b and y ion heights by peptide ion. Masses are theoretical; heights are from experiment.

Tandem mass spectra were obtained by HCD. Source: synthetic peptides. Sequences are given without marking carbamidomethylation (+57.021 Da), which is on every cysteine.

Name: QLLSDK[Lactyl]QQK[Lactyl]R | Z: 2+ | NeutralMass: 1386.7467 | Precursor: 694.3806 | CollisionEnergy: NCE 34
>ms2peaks
175.12|38 <y1>
242.15|28 <b2>
355.23|15 <b3>
375.24|11 <y2>
503.29|20 <y3>
573.81|4 <y8^2>
631.35|28 <y4>
831.47|49 <y5>
946.50|34 <y6>
1033.53|100 <y7>
1146.61|80 <y8>
1259.70|7 <y9>
END

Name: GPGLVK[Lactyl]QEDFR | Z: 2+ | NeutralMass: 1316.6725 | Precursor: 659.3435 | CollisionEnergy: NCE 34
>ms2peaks
155.08|22 <b2>
175.12|21 <y1>
212.10|49 <b3>
322.19|85 <y2>
325.19|20 <b4>
424.26|11 <b5>
437.21|9 <y3>
447.72|2 <y6^2>
497.25|2 <y7^2>
566.26|10 <y4>
624.37|3 <b6>
630.83|6 <y10^2>
694.32|34 <y5>
894.43|98 <y6>
993.50|100 <y7>
996.50|4 <b9>
1106.58|14 <y8>
1163.61|41 <y9>
END

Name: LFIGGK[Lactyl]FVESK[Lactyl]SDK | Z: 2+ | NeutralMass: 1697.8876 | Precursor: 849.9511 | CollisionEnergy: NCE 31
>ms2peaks
147.11|21 <y1>
261.16|100 <b2>
349.17|16 <y3>
374.24|10 <b3>
431.27|3 <b4>
549.29|10 <y4>
606.31|10 <y9^2>
636.32|25 <y5>
663.33|7 <y11^2>
688.40|6 <b6>
719.87|10 <y12^2>
765.36|31 <y6>
835.47|3 <b7>
864.43|33 <y7>
934.54|1 <b8>
1011.50|42 <y8>
1150.61|1 <b10>
1211.62|5 <y9>
1268.64|14 <y10>
1325.66|65 <y11>
1438.74|11 <y12>
END

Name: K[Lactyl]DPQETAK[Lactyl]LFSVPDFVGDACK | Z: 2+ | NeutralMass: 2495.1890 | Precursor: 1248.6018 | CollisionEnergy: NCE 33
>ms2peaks
147.11|25 <y1>
316.15|64 <b2>
413.20|20 <b3>
541.26|23 <b4>
550.23|38 <y5>
670.30|48 <b5>
771.35|58 <b6>
842.39|100 <b7>
1042.51|95 <b8>
1155.59|51 <b9>
END